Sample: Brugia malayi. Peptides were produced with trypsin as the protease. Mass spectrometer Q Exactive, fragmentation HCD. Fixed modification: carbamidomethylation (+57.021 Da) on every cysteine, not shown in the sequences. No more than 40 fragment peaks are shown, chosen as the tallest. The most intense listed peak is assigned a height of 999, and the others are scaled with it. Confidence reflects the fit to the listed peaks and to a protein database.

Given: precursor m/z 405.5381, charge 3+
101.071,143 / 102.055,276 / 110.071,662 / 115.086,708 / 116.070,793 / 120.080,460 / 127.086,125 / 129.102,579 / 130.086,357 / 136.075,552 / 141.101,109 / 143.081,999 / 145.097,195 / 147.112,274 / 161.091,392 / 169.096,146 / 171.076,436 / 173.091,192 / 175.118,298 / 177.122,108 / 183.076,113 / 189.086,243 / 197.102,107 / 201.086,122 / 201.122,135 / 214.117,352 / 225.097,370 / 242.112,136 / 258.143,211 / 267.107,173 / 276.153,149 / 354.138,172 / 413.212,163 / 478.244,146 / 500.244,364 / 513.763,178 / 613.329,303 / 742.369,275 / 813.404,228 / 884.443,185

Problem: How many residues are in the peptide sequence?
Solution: Residue count: 12.

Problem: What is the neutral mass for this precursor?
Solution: 1213.592 Da, obtained as 3 × (m/z − 1.00728).

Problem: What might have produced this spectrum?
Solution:
1) STAAAAEISHEK [99%]

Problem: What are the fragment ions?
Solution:
imm. E: 102.055
imm. H: 110.071
y1-H2O+: 129.102
y1-NH3+: 130.086
y1+: 147.112
a2+: 161.091
b2-H2O+: 171.076
b2+: 189.086
internal AAA: 214.117
b3-H2O+: 242.112
y2-H2O+: 258.143
y2+: 276.153
internal SHE: 354.138
y3+: 413.212
y9++: 478.244
y4+: 500.244
y10++: 513.763
y5+: 613.329
y6+: 742.369
y7+: 813.404
y8+: 884.443

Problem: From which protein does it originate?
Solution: Reticulon-like protein (Bm6202, A0A4E9FWJ4), residues 688 to 699; number of other genes with the same peptide: 2.

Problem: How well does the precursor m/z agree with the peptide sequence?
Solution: theoretical_mz=405.5386; error=-1.2 ppm.

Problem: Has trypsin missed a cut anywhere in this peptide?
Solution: Missed cleavages: none.

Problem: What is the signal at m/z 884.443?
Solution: The m/z 884.443 peak is y8+, meaning the last 8 residues (AAEISHEK), charge 1+.